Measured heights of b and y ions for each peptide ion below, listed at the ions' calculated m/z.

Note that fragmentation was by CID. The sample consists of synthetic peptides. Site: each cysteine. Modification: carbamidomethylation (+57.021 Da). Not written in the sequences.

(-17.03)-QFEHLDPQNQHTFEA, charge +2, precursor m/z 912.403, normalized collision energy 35
366.1660	2	y(3)
425.6901	1	b(7)(2+)
525.2092	18	b(4)
604.2725	6	y(5)
610.7702	7	b(10)(2+)
638.2933	14	b(5)
679.2996	6	b(11)(2+)
718.8313	3	y(12)(2+)
729.8235	18	b(12)(2+)
732.3311	2	y(6)
753.3203	100	b(6)
783.3526	2	y(13)(2+)
803.3577	12	b(13)(2+)
846.3741	7	y(7)
850.3730	3	b(7)
856.8868	1	y(14)(2+)
867.8790	56	b(14)(2+)
978.4316	5	b(8)
1071.4854	73	y(9)
1092.4745	4	b(9)
1186.5123	12	y(10)
1220.5331	8	b(10)
1299.5964	3	y(11)
1357.5920	5	b(11)

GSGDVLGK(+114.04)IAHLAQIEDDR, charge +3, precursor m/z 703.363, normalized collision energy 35
290.1459	12	y(2)
317.1092	6	b(4)
388.1827	5	y(6)(2+)
405.1729	3	y(3)
416.1776	10	b(5)
480.2433	1	y(8)(2+)
529.2617	7	b(6)
534.2155	12	y(4)
548.7727	12	y(9)(2+)
575.3042	4	b(11)(2+)
584.2913	6	y(10)(2+)
586.2831	1	b(7)
631.8462	12	b(12)(2+)
640.8333	9	y(11)(2+)
647.2995	15	y(5)
667.3647	28	b(13)(2+)
731.3940	12	b(14)(2+)
761.9023	14	y(12)(2+)
775.3581	17	y(6)
787.9361	14	b(15)(2+)
790.4130	100	y(13)(2+)
828.4210	5	b(8)
846.3952	8	y(7)
846.9550	86	y(14)(2+)
852.4574	3	b(16)(2+)
896.4892	18	y(15)(2+)
909.9709	23	b(17)(2+)
941.5051	7	b(9)
954.0027	3	y(16)(2+)
959.4792	5	y(8)
967.4843	7	b(18)(2+)
982.5134	8	y(17)(2+)
1012.5422	6	b(10)
1096.5382	2	y(9)
1149.6011	1	b(11)
1333.7223	1	b(13)

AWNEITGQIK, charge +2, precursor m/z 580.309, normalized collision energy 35
258.1237	43	b(2)
260.1969	11	y(2)
372.1666	10	b(3)
388.2554	5	y(3)
445.2769	57	y(4)
451.7507	8	y(8)(2+)
501.2092	29	b(4)
544.7904	11	y(9)(2+)
546.3246	76	y(5)
614.2933	23	b(5)
659.4086	50	y(6)
715.3409	21	b(6)
772.3624	3	b(7)
788.4512	32	y(7)
900.4210	12	b(8)
902.4942	100	y(8)
1013.5051	20	b(9)

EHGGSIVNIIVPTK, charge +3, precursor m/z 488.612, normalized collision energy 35
279.1865	2	y(5)(2+)
335.7285	6	y(6)(2+)
340.6718	10	b(7)(2+)
345.2133	11	y(3)
392.7500	29	y(7)(2+)
397.6932	17	b(8)(2+)
442.2842	5	y(8)(2+)
444.2816	45	y(4)
454.2352	93	b(9)(2+)
510.7773	17	b(10)(2+)
557.3657	100	y(5)
560.3115	8	b(11)(2+)
581.2678	14	b(6)
659.3617	2	b(13)(2+)
670.4498	13	y(6)
680.3362	24	b(7)
784.4927	17	y(7)
794.3792	21	b(8)
907.4632	4	b(9)